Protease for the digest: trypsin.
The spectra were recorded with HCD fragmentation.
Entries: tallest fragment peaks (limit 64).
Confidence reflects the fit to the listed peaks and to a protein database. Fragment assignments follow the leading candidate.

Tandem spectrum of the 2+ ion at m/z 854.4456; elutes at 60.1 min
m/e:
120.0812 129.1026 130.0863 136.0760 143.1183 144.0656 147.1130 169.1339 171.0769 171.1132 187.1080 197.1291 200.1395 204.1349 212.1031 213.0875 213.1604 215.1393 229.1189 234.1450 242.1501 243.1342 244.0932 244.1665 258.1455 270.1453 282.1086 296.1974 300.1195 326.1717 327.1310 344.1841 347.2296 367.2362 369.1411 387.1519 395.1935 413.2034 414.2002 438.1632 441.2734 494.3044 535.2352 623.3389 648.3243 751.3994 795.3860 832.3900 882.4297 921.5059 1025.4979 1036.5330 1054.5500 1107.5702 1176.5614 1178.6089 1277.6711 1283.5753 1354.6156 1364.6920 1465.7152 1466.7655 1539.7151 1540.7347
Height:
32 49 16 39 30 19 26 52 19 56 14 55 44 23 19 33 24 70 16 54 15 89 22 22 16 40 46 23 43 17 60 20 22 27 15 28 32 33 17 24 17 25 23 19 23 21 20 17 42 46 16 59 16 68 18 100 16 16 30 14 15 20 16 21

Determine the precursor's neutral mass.
That works out to 1706.877 Da: (m/z − 1.00728) × 2.

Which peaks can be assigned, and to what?
| m/z | ion |
|---|---|
| 147.11 | y1 +K |
| 234.15 | y2 +S |
| 347.23 | y3 +I |
| 623.34 | y5 +EF |
| 751.40 | y6 +Q |
| 921.51 | y8 +GL |
| 1036.53 | y9 +D |
| 1107.57 | y10 +A |
| 1178.61 | y11 +A |
| 1277.67 | y12 +V |
| 243.13 | b2 +LE |
| 344.18 | b3 +T |
| 129.10 | y1-H2O |
| 130.09 | y1-NH3 |
| 326.17 | b3-H2O |
| 413.20 | b4-H2O |
| 215.14 | a2 |
| 242.15 | internal-VAA |
| 244.09 | internal-ADG |
| 258.15 | internal-SVA |
| 414.20 | internal-DGLQ |
| 120.08 | imm(F) |

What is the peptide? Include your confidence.
1) LETSVAADGLQEFISK: 99%